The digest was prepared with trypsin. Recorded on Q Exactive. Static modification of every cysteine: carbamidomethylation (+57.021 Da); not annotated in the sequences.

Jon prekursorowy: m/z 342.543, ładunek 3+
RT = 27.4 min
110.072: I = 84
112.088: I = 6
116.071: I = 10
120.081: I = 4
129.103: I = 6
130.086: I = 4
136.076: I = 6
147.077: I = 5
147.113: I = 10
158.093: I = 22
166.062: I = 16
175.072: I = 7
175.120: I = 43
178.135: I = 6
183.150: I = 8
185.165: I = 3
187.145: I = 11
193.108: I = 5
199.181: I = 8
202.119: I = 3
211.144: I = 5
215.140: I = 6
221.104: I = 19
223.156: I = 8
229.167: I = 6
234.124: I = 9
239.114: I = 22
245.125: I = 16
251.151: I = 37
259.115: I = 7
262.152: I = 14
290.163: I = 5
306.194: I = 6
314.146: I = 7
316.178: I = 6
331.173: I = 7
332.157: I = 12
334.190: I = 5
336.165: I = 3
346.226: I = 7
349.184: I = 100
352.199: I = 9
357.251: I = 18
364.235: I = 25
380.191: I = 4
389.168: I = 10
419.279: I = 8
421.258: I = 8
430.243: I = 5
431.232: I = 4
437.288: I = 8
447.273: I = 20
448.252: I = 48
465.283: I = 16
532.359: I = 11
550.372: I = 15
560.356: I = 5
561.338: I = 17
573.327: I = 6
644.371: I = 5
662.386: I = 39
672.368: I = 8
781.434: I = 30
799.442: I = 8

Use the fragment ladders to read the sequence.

The precursor appears at m/z 342.543 with charge 3+; its neutral mass is 1024.607 Da.

The y ions, taken from the C-terminus, build up from water plus a proton (19.018):
y1 175.120: +156.102 = R
y2 262.152: +87.032 = S
y3 349.184: +87.032 = S
y4 448.252: +99.068 = V
y5 561.338: +113.086 = L/I
y6 662.386: +101.048 = T
y7 799.442: +137.056 = H
Step from the final y ion to the whole peptide (MH+): 226.17 = perhaps L/I + L/I

The b ions, taken from the N-terminus, build up from a proton (1.007):
b(n) 364.235: +363.228 = an unassigned stretch
b(n) 465.283: +101.048 = T

Reading, N- to C-terminus: [226.17 Da]HTLVSSR (unresolved stretches are given as masses). L stands for leucine or isoleucine, which have the same mass.

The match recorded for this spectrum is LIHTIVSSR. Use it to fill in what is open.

Gap 226.17 -> LI (226.168)
The peptide's calculated mass is 1024.603 Da.

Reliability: 99%
Annotation: 110.072 = Imm-H, 112.088 = Imm-R-NH3, 147.077 = internal-SS-CO, 158.093 = y1-NH3, 175.072 = internal-SS, 175.120 = y1, 187.145 = internal-TI-CO, 199.181 = a2, 215.140 = internal-TI, 221.104 = internal-HT-H2O, 223.156 = internal-IH-CO, 239.114 = internal-HT, 245.125 = y2-NH3, 251.151 = internal-IH, 262.152 = y2, 331.173 = y3-H2O, 332.157 = y3-NH3, 334.190 = internal-IHT-H2O, 346.226 = b3-H2O, 349.184 = y3, 352.199 = internal-IHT, 364.235 = b3, 430.243 = y4-H2O, 437.288 = a4, 447.273 = b4-H2O, 448.252 = y4, 465.283 = b4, 560.356 = b5-H2O, 561.338 = y5, 644.371 = y6-H2O, 662.386 = y6, 781.434 = y7-H2O, 799.442 = y7